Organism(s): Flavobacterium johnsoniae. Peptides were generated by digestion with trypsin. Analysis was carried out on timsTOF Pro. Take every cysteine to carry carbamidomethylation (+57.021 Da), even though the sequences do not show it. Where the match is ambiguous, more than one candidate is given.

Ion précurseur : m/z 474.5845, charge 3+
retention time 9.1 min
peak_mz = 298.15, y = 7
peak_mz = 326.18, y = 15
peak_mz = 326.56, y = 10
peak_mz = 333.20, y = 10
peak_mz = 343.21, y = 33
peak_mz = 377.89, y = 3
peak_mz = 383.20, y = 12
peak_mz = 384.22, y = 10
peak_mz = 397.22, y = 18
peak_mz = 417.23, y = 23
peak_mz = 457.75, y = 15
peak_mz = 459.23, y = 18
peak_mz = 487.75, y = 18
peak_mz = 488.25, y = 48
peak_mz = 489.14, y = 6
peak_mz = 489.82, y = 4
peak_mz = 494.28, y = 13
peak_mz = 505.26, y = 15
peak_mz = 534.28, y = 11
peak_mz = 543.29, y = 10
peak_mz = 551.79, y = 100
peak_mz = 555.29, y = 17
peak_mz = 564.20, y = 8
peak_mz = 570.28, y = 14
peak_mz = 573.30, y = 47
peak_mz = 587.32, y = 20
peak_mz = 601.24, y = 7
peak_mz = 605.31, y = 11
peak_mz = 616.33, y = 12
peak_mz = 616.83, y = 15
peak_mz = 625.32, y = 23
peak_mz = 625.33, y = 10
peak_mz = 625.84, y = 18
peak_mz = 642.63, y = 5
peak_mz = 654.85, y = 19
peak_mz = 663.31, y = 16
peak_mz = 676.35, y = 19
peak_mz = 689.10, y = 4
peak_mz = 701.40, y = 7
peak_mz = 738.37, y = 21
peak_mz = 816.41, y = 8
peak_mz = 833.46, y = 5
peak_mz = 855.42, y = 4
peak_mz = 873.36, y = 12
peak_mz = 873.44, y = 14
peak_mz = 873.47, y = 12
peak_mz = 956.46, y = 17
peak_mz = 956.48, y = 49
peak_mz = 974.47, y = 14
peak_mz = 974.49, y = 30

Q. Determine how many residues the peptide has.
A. 13 residues long.

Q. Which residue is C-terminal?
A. R = arginine.

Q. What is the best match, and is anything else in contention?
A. ATFKTGDKETPAR
ID confidence: very high, 99%

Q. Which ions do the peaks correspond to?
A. 551.79 [y10^2]; 956.48 [y9-H2O]; 573.30 [y5]; 343.21 [y3]; 974.49 [y9]; 487.75 [y9^2]; 555.29 [y5-H2O]; 616.83 [y11-H2O^2 M+1]; 326.18 [y3-NH3]; 873.44 [y8]; 616.33 [y11-H2O^2]; 543.29 [y10-NH3^2]; 625.33 [y11^2]; 816.41 [y7]; 701.40 [y6]; 855.42 [y8-H2O]

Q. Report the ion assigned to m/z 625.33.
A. That's y11^2 at m/z 625.33, in other words the last 11 residues (FKTGDKETPAR), charge 2+.

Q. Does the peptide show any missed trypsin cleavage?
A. Cleavage did not occur after K4 and K8; the total is 2.